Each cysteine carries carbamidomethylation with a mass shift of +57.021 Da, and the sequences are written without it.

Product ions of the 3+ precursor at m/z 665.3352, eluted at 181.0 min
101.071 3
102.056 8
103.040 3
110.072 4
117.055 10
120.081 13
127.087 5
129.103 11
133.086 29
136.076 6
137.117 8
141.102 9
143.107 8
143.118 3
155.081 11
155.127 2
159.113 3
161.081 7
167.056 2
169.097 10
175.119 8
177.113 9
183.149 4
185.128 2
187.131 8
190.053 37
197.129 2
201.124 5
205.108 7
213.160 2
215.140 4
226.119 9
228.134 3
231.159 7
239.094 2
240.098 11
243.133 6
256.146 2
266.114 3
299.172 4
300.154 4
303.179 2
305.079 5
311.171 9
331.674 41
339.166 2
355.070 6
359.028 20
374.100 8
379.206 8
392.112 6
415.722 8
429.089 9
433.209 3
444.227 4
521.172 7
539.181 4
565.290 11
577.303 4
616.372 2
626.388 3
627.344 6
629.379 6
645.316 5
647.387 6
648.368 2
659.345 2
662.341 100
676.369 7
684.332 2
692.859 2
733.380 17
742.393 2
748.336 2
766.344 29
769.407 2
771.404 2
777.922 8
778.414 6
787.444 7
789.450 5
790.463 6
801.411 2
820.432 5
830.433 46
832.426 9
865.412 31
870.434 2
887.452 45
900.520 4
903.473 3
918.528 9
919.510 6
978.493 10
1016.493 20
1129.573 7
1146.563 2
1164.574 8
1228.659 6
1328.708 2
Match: (ac)-M(ox)DSFKVVLEGPAPWGFR, firm, 99%
Bond coverage: 14 of 16 | Source protein: PDZ and LIM domain protein 7 (PDLIM7, Q9NR12) | Taxon: Homo sapiens | Precursor neutral mass: 1992.984 Da | Residues whose order the peaks leave open: K5-V6, G15-F16
Peak annotations: 662.341 -> y_5+, 830.433 -> y_7+, 887.452 -> y_8+, 331.674 -> y_5++, 190.053 -> b_1+, 865.412 -> b_7+, 766.344 -> b_6+, 1016.493 -> y_9+, 733.380 -> y_6+, 120.081 -> immonium F, 155.081 -> internal GP, 565.290 -> y_4+, 169.097 -> internal PA, 978.493 -> b_8+, 226.119 -> internal GPA, 141.102 -> internal PA-CO, 374.100 -> b_3-H2O+, 415.722 -> y_7++, 379.206 -> y_3+, 175.119 -> y_1+, 102.056 -> immonium E, 1164.574 -> b_10+, 1129.573 -> y_10+, 521.172 -> b_4-H2O+, 243.133 -> internal LE, 1228.659 -> y_11+, 392.112 -> b_3+, 127.087 -> internal GP-CO, 305.079 -> b_2+, 645.316 -> y_5-NH3+, 539.181 -> b_4+, 444.227 -> y_8++, 215.140 -> internal LE-CO, 300.154 -> internal LEG, 433.209 -> b_7++, 1146.563 -> b_10-H2O+, 801.411 -> b_7-CH4SO+, 213.160 -> internal VL, 748.336 -> b_6-H2O+, 870.434 -> y_8-NH3+

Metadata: The sample was sourced from Homo sapiens. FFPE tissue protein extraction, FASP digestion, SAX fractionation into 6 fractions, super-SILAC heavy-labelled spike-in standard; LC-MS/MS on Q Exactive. Experimental condition: material: prostate tissue, FFPE radical prostatectomy; extract: whole cell protein extract, FASP digest; method: super-SILAC spike-in, SAX fractionation, Q Exactive. Proteolysis: trypsin. Precursor fragmentation: HCD.